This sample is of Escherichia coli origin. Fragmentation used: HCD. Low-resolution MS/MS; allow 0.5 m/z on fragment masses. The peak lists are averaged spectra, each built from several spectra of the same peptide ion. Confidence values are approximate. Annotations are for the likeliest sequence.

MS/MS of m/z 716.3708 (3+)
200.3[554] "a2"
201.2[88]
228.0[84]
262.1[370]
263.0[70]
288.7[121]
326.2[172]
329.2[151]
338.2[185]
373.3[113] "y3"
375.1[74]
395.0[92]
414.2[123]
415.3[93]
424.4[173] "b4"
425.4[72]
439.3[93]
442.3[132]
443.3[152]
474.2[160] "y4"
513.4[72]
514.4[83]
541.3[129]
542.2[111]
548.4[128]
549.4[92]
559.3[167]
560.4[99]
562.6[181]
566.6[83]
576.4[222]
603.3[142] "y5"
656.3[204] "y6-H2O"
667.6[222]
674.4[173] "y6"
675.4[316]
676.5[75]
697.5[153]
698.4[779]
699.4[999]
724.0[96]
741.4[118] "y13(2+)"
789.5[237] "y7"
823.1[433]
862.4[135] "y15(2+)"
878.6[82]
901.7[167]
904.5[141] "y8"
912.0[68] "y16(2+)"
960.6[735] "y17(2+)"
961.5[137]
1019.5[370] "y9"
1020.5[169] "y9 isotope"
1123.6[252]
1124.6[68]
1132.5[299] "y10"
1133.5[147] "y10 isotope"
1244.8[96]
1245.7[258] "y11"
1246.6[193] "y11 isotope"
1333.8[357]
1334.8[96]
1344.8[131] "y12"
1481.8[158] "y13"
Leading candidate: NIPVELHVLLN(deam)DDAETPTR
Estimated confidence: 99%
Modified residues: deamidation on N11
Calculated mass: 2146.0906 Da
Matched intensity: 38%
Bond coverage: 14 of 18
Protein: Glutaredoxin 2 (grxB, P0AC59)
Protein positions: 23-41